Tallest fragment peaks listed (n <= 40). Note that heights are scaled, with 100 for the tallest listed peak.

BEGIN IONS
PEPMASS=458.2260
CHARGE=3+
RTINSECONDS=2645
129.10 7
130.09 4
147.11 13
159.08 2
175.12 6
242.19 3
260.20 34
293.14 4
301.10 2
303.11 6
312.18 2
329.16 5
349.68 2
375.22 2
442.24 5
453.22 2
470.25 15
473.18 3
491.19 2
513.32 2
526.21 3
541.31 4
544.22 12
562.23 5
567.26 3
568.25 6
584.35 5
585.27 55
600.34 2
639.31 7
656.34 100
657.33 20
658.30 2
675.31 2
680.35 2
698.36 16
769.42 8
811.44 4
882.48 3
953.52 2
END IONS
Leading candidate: TGTC[Carbamidomethyl]AALIN[Deamidated]GTHR
Estimated probability: 99%
Modified residues: carbamidomethylation on C4 and deamidation on N9 | Molecular formula: C55H93N19O20S | Explained intensity: 41% | Bonds covered: 9 of 12 | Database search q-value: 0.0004 | Protein: Adenosine kinase (adk-1, Q93934) | Location: 119-131 | Order taken from the database: T1-G2, T3-C4, G10-T11
Peak identities: y_1 at 175.12, y_2 at 312.18, y_4 at 470.25, y_5 at 585.27, y_5++ at 293.14, y_6 at 698.36, y_6++ at 349.68, y_7 at 811.44, y_8 at 882.48, y_9 at 953.52, b_2 at 159.08, b_5 at 491.19, b_6 at 562.23, b_7 at 675.31, y_4-NH3 at 453.22, y_5-H2O at 567.26, y_5-NH3 at 568.25, y_6-H2O at 680.35, b_5-H2O at 473.18, b_6-H2O at 544.22, internal C[Carbamidomethyl]AA at 303.11

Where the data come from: The specimen is from Caenorhabditis elegans. The study asks how two protective Pseudomonas isolates from the natural C. elegans microbiota change the host proteome. Wild-type worms were raised on peptone-free medium plates with lawns of P. lurida MYb11, P. fluorescens MYb115 or the control E. coli OP50, and were harvested as young adults, with four biological replicates per diet. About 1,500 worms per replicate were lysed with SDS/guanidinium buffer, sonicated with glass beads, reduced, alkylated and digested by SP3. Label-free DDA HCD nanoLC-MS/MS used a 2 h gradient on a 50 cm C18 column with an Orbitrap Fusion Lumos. Conditions of this sample: material: whole body; genotype: wild type; treatment: Escherichia coli OP50 (control); time: 12 h post L4 (young adult); medium: peptone-free medium plates. The proteins had been digested by trypsin. Tandem mass spectra were obtained on Orbitrap Fusion Lumos by means of HCD fragmentation.